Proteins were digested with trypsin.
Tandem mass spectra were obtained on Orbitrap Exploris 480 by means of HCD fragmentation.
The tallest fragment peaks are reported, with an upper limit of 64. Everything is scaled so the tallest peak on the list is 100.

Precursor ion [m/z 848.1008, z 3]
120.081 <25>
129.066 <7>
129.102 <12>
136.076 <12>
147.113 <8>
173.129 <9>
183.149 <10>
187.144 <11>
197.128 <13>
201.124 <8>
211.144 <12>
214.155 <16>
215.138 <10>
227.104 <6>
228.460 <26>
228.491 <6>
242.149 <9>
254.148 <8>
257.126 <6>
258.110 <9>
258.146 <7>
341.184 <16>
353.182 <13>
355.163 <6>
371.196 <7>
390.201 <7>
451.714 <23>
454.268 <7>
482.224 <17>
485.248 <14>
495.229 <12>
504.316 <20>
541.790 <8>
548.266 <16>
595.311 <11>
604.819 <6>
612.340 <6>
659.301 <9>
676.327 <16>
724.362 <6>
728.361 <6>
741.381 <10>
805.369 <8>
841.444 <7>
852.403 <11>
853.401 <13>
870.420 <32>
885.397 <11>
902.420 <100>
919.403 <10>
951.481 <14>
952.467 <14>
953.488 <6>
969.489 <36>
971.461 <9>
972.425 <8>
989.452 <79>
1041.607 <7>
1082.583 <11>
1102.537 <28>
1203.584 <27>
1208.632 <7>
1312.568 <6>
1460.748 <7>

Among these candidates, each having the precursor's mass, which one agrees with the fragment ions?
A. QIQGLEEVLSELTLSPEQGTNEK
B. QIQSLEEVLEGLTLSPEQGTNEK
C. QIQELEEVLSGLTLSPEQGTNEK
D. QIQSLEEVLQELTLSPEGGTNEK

(C)

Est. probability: 99%
Fragment assignments: y1-H2O 129.102, y1 147.113, int. LS-CO 173.129, int. LT-CO 187.144, int. LT-H2O 197.128, int. LS 201.124, a2 214.155, int. LT 215.138, int. PE 227.104, b2 242.149, int. QE 258.110, y2-H2O 258.146, b3-NH3 353.182, int. PEQ 355.163, y3 390.201, y8 2+ 451.714, b4-NH3 482.224, y9 2+ 495.229, y5 548.266, b5-NH3 595.311, b5 612.340, y6-NH3 659.301, y6 676.327, b6 741.381, y7 805.369, b7-H2O 852.403, b7-NH3 853.401, b7 870.420, y8-NH3 885.397, y8 902.420, b8-H2O 951.481, b8-NH3 952.467, b8 969.489, y9-NH3 972.425, y9 989.452, b9 1082.583, y10 1102.537, y11 1203.584